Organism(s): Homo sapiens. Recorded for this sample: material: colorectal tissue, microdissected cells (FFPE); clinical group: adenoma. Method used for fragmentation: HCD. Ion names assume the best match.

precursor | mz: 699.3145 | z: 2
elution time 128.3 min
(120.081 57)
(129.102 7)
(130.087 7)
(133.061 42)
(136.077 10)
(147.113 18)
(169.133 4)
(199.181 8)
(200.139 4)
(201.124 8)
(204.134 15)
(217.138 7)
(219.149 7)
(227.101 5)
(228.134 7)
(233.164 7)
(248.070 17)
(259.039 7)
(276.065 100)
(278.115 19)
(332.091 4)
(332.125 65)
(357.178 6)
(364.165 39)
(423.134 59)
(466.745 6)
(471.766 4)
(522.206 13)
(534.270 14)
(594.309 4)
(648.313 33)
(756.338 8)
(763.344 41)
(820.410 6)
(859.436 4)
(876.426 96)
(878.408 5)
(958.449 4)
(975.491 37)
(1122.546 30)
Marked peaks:
| m/z | ion |
|---|---|
| 120.081 | F immonium |
| 129.102 | y1-18 |
| 130.087 | y1-17 |
| 147.113 | y1 |
| 204.134 | y2 |
| 248.070 | a2 |
| 276.065 | b2 |
| 364.165 | y3 |
| 423.134 | b3 |
| 522.206 | b4 |
| 534.270 | y5 |
| 648.313 | y6 |
| 763.344 | y7 |
| 876.426 | y8 |
| 975.491 | y9 |
Peptide call: DC[Carbamidomethyl]FVLDNGLC[Carbamidomethyl]GK
Reliability: almost certain
Modifications: carbamidomethylation on C2 and carbamidomethylation on C10 | Molecular formula: C58H92N16O20S2 | Mass error: +2.1 ppm | From protein: Macrophage-capping protein (CAPG, P40121) | Location: 281-292 | Observed mass: 1396.614 Da | Stretches of unproven order: D1-C2, G8-L9